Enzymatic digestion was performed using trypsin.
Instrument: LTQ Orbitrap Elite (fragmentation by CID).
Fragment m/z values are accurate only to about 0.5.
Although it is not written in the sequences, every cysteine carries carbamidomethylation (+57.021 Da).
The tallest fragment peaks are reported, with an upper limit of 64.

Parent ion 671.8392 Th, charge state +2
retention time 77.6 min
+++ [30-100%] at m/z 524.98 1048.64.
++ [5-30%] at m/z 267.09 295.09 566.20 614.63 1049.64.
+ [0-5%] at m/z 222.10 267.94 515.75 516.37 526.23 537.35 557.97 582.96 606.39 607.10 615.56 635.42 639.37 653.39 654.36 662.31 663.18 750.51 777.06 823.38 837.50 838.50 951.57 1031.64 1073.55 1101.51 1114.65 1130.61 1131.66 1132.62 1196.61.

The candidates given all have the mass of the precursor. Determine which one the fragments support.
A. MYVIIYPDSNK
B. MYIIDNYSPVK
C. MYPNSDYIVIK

Answer: C
Matched b and y ions: 5 for A, 6 for B and 9 for C.

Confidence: 0.99
Fragment matches:
y9^2: 524.98
y9: 1048.64
y9 isotope: 1049.64
a2: 267.09
b2: 295.09
y7: 837.50
y10^2: 606.39
y7 isotope: 838.50